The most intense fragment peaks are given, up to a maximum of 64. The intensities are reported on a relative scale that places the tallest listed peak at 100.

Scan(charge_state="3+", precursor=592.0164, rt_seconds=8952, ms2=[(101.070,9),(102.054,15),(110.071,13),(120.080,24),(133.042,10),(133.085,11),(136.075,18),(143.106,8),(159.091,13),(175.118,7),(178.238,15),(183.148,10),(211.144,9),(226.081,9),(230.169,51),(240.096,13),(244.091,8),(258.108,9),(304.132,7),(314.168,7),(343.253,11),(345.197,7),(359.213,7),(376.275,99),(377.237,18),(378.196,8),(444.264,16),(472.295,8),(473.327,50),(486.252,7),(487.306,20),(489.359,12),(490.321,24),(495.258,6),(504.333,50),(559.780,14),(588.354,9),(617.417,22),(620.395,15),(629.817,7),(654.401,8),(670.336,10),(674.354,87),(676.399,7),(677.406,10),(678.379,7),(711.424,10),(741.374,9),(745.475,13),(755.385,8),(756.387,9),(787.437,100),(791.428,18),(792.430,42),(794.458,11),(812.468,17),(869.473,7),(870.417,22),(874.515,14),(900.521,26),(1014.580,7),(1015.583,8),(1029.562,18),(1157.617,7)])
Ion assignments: 376.275 y1 +K[TMT6plex] | 504.333 y2 +Q | 617.417 y3 +L | 745.475 y4 +Q | 874.515 y5 +E | 359.213 b1 +[TMT6plex]-E | 472.295 b2 +L | 674.354 b4 +SD | 787.437 b5 +L | 900.521 b6 +I | 1029.562 b7 +E | 1157.617 b8 +Q | 487.306 y2-NH3 | 240.096 int EQ-H2O | 258.108 int EQ | 101.070 Q immonium | 102.054 E immonium | 230.169 intact tag
Proposed peptide: [TMT6plex]-ELSDLIEQLQK[TMT6plex] (secure)
Modified residues: a TMT 6/10/11-plex tag on the N-terminus and a TMT 6/10/11-plex tag on K11
Calculated mass: 1773.0290 Da
Precursor mass error: -0.9 ppm
Intensity explained: 49%
Organism: Felis catus
Observed mass: 1773.027 Da
Order not shown by the fragments: S3-D4

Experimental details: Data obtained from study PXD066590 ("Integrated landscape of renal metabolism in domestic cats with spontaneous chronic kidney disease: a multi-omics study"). Sample: Felis catus. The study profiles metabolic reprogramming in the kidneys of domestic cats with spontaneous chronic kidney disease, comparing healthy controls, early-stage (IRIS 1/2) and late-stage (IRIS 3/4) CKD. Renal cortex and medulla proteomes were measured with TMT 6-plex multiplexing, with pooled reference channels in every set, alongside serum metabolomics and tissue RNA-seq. Conditions of this sample: material: kidney cortex. Digestion was done with trypsin. Spectrometer: Orbitrap Fusion Lumos.